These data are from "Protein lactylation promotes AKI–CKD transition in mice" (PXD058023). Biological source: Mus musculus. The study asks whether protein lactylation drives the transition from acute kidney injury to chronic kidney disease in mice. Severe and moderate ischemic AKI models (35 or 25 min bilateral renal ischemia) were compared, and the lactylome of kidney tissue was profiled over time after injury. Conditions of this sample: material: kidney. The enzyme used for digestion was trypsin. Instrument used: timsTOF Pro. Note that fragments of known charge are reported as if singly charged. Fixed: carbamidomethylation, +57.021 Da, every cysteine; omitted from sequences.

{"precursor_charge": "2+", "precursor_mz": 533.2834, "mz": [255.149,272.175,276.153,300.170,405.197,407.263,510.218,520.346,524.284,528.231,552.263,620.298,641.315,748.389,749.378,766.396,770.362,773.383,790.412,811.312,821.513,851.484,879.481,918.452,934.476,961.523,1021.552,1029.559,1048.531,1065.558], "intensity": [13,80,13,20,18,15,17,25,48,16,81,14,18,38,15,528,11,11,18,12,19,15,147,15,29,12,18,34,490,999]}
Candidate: WIK(+86.04)FEEK (highly likely)
Elemental formula: C52H76N10O14
Precursor mass error: -1.9 ppm
Annotation:
ion	m/z
y2	276.153
y3	405.197
y4	552.263
y5	766.396
y6	879.481
b2	300.170
b5	790.412
y5-H2O	748.389
b5-NH3	773.383
a2	272.175
parent	1065.558